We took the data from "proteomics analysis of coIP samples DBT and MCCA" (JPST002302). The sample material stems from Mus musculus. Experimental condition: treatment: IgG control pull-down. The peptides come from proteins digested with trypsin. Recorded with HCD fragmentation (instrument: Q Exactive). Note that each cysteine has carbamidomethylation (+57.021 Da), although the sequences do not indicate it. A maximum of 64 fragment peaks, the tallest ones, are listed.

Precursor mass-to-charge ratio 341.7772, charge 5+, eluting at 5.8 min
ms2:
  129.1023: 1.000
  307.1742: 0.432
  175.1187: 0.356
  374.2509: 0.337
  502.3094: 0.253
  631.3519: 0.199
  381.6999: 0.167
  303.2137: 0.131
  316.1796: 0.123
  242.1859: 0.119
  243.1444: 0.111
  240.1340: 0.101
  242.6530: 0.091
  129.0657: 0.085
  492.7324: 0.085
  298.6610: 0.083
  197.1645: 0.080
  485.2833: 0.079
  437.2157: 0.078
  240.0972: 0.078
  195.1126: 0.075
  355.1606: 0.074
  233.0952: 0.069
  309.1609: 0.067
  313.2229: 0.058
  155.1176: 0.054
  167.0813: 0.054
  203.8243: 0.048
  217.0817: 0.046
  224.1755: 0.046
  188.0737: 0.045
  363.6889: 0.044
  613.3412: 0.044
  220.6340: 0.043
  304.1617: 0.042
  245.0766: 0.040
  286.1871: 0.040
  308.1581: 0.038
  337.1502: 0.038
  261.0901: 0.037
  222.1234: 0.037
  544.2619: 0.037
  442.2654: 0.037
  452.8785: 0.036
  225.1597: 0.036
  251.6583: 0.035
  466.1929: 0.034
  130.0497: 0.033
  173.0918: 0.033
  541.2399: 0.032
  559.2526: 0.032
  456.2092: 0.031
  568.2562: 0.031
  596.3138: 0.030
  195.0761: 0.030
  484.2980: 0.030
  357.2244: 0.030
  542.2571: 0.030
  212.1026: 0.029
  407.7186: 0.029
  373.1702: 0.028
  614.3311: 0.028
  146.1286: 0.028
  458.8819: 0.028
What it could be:
1. KLAEKDEEMEQAKR (0.99)
Modified residues: none
Chemical formula: C70H121N21O26S
Intensity explained: 55%
Cleavages seen: 11 of 13
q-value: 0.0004
Ions assigned:
175.12 → y1
217.08 → int. DE-CO
224.18 → b2-H2O
225.16 → b2-NH3
233.10 → int. EM-CO
242.19 → b2
243.14 → y4-NH3²⁺
245.08 → int. DE
251.66 → y4²⁺
261.09 → int. EM
286.19 → y2-NH3
303.21 → y2
307.17 → y5-H2O²⁺
313.22 → b3
316.18 → y5²⁺
355.16 → int. EKD-H2O
357.22 → y3-NH3
373.17 → int. EKD
374.25 → y3
381.70 → y6²⁺
407.72 → b7²⁺
437.22 → y7-H2O²⁺
442.27 → b4
484.30 → y4-H2O
485.28 → y4-NH3
502.31 → y4
559.25 → y9-H2O²⁺
568.26 → y9²⁺
613.34 → y5-H2O
614.33 → y5-NH3
631.35 → y5